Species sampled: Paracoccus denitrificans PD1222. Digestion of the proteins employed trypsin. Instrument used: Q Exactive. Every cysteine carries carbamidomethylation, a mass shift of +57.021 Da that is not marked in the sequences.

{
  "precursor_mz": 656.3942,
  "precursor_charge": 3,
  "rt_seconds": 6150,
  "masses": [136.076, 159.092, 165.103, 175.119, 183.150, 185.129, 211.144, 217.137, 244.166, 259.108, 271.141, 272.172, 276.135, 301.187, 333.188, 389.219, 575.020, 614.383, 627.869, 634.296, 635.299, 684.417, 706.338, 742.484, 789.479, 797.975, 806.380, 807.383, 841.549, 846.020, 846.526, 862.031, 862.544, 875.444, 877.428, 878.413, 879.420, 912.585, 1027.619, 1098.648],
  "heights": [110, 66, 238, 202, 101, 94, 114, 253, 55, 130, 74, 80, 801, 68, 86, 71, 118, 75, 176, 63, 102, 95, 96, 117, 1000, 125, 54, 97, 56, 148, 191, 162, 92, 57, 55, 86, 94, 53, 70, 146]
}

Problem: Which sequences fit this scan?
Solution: MLKGVNILADAVKVTLGPK
Estimated probability: 0.99

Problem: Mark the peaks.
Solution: 217.137 -> a2 | 244.166 -> y2 | 271.141 -> int. GVN | 301.187 -> y3 | 575.020 -> y17+++ | 614.383 -> y6 | 742.484 -> y7 | 789.479 -> y16-NH3++ | 797.975 -> y16++ | 841.549 -> y8 | 862.031 -> y17++ | 912.585 -> y9 | 1027.619 -> y10 | 1098.648 -> y11